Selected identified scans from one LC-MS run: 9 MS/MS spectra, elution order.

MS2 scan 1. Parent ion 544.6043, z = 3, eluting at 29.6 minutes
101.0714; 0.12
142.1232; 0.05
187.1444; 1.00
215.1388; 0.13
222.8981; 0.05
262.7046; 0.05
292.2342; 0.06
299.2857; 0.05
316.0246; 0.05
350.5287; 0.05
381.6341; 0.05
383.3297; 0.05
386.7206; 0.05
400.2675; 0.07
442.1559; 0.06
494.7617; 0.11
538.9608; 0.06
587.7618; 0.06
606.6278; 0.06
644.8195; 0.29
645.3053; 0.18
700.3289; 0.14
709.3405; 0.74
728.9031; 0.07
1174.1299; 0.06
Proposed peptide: TIEGQDTDRTDRPK, probability 90%
Peak assignments: 187.1444 (a2) | 709.3405 (y12²⁺) | 644.8195 (y11²⁺) | 700.3289 (y12-H2O²⁺) | 215.1388 (b2) | 101.0714 (immonium Q) | 494.7617 (y8²⁺) | 400.2675 (y3) | 386.7206 (y6²⁺)

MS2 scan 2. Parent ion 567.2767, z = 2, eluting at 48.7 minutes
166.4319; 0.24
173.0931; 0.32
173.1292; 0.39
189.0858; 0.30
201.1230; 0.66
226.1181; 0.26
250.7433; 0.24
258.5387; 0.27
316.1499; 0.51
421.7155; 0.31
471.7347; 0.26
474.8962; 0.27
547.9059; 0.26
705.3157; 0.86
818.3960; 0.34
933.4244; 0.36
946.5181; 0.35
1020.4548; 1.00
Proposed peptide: ISDINSEEAR, probability 90%
Peak assignments: 1020.4548 (y9) | 705.3157 (y6) | 201.1230 (b2) | 316.1499 (b3) | 173.1292 (a2) | 933.4244 (y8) | 818.3960 (y7)

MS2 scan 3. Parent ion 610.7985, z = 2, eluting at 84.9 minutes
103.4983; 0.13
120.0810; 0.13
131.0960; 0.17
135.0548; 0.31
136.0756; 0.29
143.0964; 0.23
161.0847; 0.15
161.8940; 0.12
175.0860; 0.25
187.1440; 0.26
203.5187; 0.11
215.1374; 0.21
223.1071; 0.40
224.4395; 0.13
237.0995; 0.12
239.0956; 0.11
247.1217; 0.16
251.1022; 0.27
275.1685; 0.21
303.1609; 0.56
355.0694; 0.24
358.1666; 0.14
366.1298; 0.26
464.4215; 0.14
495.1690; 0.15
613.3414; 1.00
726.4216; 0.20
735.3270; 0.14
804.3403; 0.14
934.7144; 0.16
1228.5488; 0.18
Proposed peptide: SYDELPAAAQR, probability 90%
Peak assignments: 613.3414 (y6) | 223.1071 (a2) | 136.0756 (immonium Y) | 251.1022 (b2) | 366.1298 (b3) | 726.4216 (y7) | 495.1690 (b4)

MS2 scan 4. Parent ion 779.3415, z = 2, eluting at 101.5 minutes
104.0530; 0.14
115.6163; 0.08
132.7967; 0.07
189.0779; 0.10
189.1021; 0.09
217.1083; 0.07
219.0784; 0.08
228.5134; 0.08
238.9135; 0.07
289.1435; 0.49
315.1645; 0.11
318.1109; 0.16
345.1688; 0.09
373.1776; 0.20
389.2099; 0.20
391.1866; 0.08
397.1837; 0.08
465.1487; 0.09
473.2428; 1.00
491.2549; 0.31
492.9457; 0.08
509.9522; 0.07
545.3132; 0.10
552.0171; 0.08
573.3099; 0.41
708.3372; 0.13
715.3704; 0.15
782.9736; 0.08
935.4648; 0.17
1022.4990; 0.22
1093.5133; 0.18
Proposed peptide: DAMM(+15.99)ASGVASEVM(+15.99)AR, probability 85%; or anything else, probability 15%
Peak assignments: 1022.4990 (y10) | 935.4648 (y9) | 318.1109 (b3) | 715.3704 (y7-CH4SO) | 104.0530 (immonium M) | 708.3372 (y6) | 315.1645 (ASGV internal) | 465.1487 (b4)

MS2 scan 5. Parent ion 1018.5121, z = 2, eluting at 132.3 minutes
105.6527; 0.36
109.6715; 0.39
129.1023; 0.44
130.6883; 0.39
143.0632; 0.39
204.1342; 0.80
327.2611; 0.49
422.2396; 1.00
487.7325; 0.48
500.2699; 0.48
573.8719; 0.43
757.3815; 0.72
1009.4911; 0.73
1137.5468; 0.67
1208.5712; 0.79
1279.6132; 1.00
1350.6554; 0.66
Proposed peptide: KLEEWAAAQSGSGIADFAGK, probability 90%
Peak assignments: 422.2396 (y4) | 1279.6132 (y14) | 204.1342 (y2) | 1208.5712 (y13) | 1009.4911 (y11) | 757.3815 (b6) | 1137.5468 (y12) | 1350.6554 (y15) | 500.2699 (b4) | 129.1023 (y1-H2O)

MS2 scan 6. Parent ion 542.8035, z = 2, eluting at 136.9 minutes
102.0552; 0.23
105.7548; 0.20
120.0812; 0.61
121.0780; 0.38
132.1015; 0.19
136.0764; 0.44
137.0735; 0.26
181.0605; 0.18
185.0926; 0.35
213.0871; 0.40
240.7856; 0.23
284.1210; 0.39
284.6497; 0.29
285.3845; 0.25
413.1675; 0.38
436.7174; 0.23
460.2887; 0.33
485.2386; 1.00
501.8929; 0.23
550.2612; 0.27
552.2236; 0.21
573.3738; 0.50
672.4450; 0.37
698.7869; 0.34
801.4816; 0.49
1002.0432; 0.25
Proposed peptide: DPAEVIATLR, probability 99%
Peak assignments: 573.3738 (y5) | 801.4816 (y7) | 213.0871 (b2) | 284.1210 (b3) | 413.1675 (b4) | 672.4450 (y6) | 185.0926 (a2) | 460.2887 (y4) | 102.0552 (immonium E)

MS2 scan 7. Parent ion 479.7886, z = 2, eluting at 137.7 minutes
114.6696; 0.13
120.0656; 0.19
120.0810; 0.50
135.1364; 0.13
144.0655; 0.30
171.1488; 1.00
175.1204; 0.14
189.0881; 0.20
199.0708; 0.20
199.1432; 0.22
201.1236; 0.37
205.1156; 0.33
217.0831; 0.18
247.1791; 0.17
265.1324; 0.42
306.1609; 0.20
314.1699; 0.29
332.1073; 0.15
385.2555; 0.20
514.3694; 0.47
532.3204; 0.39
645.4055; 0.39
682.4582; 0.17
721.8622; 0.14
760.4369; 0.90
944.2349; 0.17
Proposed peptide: VVDIFIPR, probability 99%
Peak assignments: 171.1488 (a2) | 760.4369 (y6) | 120.0810 (immonium F) | 645.4055 (y5) | 532.3204 (y4) | 314.1699 (b3) | 199.1432 (b2) | 385.2555 (y3) | 175.1204 (y1)

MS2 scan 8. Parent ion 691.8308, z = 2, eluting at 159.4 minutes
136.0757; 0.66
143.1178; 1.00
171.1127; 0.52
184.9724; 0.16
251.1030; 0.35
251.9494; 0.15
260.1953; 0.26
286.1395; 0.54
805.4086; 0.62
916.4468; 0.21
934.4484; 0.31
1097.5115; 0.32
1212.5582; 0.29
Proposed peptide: GLDYEGMLEDLK, probability 90%
Peak assignments: 143.1178 (a2) | 136.0757 (immonium Y) | 805.4086 (y7) | 286.1395 (b3) | 171.1127 (b2) | 1097.5115 (y9) | 934.4484 (y8) | 260.1953 (y2) | 916.4468 (y8-H2O)

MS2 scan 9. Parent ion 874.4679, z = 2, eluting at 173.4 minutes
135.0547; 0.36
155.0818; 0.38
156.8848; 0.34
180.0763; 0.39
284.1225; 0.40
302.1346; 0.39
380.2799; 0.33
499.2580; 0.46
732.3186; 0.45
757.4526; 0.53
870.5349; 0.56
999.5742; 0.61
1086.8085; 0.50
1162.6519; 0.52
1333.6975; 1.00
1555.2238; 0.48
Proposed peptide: ATELGNYEIVQELLR, probability 90%
Peak assignments: 1333.6975 (y11) | 999.5742 (y8) | 870.5349 (y7) | 757.4526 (y6) | 1162.6519 (y9) | 732.3186 (b7-NH3) | 284.1225 (b3-H2O) | 302.1346 (b3) | 155.0818 (b2-H2O)

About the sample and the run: Source organism: Physcomitrium patens. Sample details: material: protonema; treatment: high light; time: 1 h; mixed genotypes: wild type background (plastid roGFP2 sensor line) and gr1 knockout. Enzyme: trypsin. Spectra were acquired by HCD fragmentation; the instrument was Q Exactive.